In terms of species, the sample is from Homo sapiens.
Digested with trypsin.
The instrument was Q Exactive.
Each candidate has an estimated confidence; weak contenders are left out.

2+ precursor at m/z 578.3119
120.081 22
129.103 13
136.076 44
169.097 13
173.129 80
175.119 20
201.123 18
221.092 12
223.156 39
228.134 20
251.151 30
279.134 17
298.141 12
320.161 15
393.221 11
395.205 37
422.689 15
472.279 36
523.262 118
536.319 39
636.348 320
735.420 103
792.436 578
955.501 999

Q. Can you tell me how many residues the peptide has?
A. 10 residues long.

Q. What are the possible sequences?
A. SIYGVIQGYR
Estimated confidence: 0.99
Lower-ranked matches: none close

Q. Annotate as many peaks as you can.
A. {"y1 +R": 175.12, "y3 +GY": 395.21, "y4 +Q": 523.26, "y5 +I": 636.35, "y6 +V": 735.42, "y7 +G": 792.44, "y8 +Y": 955.50, "b2 +SI": 201.12, "a2": 173.13, "internal YG": 221.09, "internal YGV": 320.16, "immonium Y": 136.08}

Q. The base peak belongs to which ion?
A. mz=955.501; ion=y8; description=the last 8 residues (YGVIQGYR), charge 1+

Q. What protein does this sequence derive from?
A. Tenascin (TNC, P24821), residues 1143 to 1152.

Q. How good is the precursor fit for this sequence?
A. By calculation the m/z is 578.3115, which means an error of +0.7 ppm.

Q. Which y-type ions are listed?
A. y1, y3, y4, y5, y6, y7 and y8.